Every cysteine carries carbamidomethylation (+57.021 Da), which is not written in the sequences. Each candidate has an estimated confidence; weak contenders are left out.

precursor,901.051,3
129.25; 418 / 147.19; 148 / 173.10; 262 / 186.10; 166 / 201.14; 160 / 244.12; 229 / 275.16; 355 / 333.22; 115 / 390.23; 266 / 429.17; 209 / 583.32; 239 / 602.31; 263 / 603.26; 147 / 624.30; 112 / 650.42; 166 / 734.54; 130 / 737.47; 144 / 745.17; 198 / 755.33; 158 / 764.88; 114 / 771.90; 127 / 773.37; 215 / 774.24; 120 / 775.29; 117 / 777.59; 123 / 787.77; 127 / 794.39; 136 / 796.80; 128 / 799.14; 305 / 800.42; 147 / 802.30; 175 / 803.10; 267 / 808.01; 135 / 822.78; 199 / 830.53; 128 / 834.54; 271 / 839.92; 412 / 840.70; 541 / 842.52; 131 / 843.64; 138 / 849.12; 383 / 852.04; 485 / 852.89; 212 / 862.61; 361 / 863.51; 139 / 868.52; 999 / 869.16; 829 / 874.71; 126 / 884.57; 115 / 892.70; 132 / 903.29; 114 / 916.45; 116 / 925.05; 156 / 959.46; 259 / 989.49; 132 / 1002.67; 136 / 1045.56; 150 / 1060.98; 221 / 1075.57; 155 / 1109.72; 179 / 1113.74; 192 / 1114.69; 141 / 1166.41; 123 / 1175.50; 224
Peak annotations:
y(1) 147.19
y(3) 275.16
y(4) 390.23
y(6) 602.31
y(8) 773.37
y(10) 959.46
y(12) 1175.50
y(17)++ 874.71
y(18)++ 925.05
y(20)++ 1045.56
b(2) 201.14
a(2) 173.10
parent-H3PO4+++ 868.52
y(8) 13C 774.24
Top candidate: LST[+79.9663]DDLKTEEEGKTDGEGNPDDGAK
ID confidence: moderate
Also possible: LS[+79.9663]TDDLKTEEEGKTDGEGNPDDGAK (very low); LSTDDLKT[+79.9663]EEEGKTDGEGNPDDGAK (very low)
From protein: Sodium channel regulatory subunit beta-2 (SCN2B, O60939); Residues: 191-215; Protein's organism: Homo sapiens; Observed mass: 2700.131 Da

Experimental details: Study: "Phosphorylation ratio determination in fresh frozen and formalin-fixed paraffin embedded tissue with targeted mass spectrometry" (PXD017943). The sample was sourced from Homo sapiens. Experimental condition: material: fresh frozen brain tissue; clinical group: normal brain. For these measurements the instrument was Orbitrap Fusion Lumos. Fragment m/z values are accurate only to about 0.5.